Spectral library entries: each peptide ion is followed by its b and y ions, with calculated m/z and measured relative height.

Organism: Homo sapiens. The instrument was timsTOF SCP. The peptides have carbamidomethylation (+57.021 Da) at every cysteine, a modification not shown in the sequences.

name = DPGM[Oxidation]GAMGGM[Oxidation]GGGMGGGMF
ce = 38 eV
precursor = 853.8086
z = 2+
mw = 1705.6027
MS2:
(297.13, 67) y2
(411.17, 58) y4
(417.14, 46) b4
(468.19, 77) y5
(474.17, 25) b5
(545.20, 62) b6
(599.23, 67) y6
(656.25, 61) y7
(676.24, 100) b7
(733.26, 29) b8
(770.30, 86) y9
(790.29, 39) b9
(917.33, 48) y10
(937.32, 28) b10
(974.35, 50) y11
(1031.37, 44) y12
(1051.36, 55) b12
(1108.39, 44) b13
(1162.41, 17) y13
(1296.45, 31) b15
(1353.47, 48) b16

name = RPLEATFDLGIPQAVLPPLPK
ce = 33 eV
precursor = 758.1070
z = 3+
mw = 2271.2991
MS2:
(465.74, 79) b8++
(496.29, 51) b4
(522.28, 99) b9++
(530.33, 99) y10++
(550.79, 85) b10++
(551.36, 50) y5
(607.33, 61) b11++
(664.44, 56) y6
(755.41, 63) b14++
(763.51, 100) y7
(804.94, 20) b15++
(834.54, 72) y8
(930.47, 40) b8
(1015.08, 48) b19++
(1059.66, 30) y10
(1100.57, 49) b10
(1213.66, 31) b11

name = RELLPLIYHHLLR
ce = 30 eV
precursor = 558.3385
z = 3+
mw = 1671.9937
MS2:
(399.24, 59) b3
(512.32, 92) b4
(538.35, 65) y4
(722.46, 56) b6
(758.95, 100) y12++
(838.47, 75) y6

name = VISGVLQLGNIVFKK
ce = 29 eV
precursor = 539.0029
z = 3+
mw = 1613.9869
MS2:
(275.21, 46) y2
(300.19, 49) b3
(357.21, 100) b4
(422.28, 65) y3
(456.28, 42) b5
(521.34, 54) y4
(580.36, 61) y10++
(658.41, 48) y12++
(697.42, 60) b7
(701.92, 87) y13++
(748.47, 60) y6
(758.47, 70) y14++
(805.49, 45) y7
(918.58, 59) y8
(981.57, 48) b10
(1046.64, 15) y9

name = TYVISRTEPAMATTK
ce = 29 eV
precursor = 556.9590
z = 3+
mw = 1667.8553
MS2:
(349.21, 22) y3
(364.19, 14) b3
(420.25, 70) y4
(551.29, 54) y5
(596.80, 70) y11++
(622.32, 14) y6
(653.35, 100) y12++
(702.88, 75) y13++
(719.38, 71) y7
(784.41, 66) y14++
(848.42, 39) y8

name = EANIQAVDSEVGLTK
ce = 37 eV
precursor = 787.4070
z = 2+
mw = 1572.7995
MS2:
(315.13, 100) b3
(361.24, 17) y3
(418.27, 50) y4
(428.21, 53) b4
(517.33, 22) y5
(556.27, 45) b5
(627.31, 27) b6
(646.38, 26) y6
(726.38, 42) b7
(733.41, 25) y7
(848.44, 44) y8
(928.44, 24) b9
(947.50, 38) y9
(1018.54, 21) y10
(1057.48, 28) b10
(1146.60, 29) y11
(1156.55, 31) b11
(1259.68, 9) y12
(1373.73, 14) y13

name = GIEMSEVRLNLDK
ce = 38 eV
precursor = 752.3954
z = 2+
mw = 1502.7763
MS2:
(262.14, 42) y2
(300.16, 100) b3
(375.22, 97) y3
(431.20, 62) b4
(489.27, 78) y4
(518.23, 71) b5
(602.35, 91) y5
(647.27, 68) b6
(746.34, 56) b7
(758.45, 64) y6
(857.52, 44) y7
(902.44, 61) b8
(986.56, 48) y8
(1073.59, 65) y9
(1129.57, 45) b10
(1204.64, 68) y10
(1242.65, 84) b11
(1333.68, 17) y11

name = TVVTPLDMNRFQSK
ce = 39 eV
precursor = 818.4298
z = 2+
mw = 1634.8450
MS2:
(300.19, 92) b3
(401.24, 100) b4
(726.40, 46) b7
(779.42, 32) y6
(910.46, 38) y7
(1025.48, 81) y8
(1138.57, 68) y9
(1235.62, 64) y10

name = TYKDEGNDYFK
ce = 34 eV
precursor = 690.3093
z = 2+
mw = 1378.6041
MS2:
(265.12, 57) b2
(294.18, 41) y2
(457.24, 45) y3
(508.24, 60) b4
(572.27, 68) y4
(637.28, 40) b5
(686.31, 26) y5
(743.34, 100) y6
(872.38, 37) y7
(923.37, 46) b8
(987.41, 24) y8
(1086.44, 81) b9
(1115.50, 65) y9

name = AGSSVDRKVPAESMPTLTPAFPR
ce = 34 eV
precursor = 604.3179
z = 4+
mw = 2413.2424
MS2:
(210.12, 8) y3++
(402.20, 22) b5
(419.24, 100) y3
(490.28, 74) y4
(587.33, 89) y5
(688.38, 65) y6
(709.36, 93) y13++
(801.46, 52) y7
(900.49, 42) b9
(1415.69, 34) b14

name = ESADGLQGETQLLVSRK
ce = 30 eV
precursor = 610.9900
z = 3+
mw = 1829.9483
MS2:
(303.21, 16) y2
(390.25, 29) y3
(403.15, 14) b4
(422.27, 18) y7++
(472.80, 28) y8++
(489.31, 40) y4
(565.83, 40) y10++
(573.25, 19) b6
(602.40, 50) y5
(629.86, 100) y11++
(686.40, 25) y12++
(714.91, 44) y13++
(715.48, 16) y6
(772.43, 44) y14++
(807.94, 47) y15++
(843.54, 26) y7
(851.46, 27) y16++
(944.59, 19) y8
(1073.63, 19) y9
(1130.65, 14) y10
(1229.56, 16) b12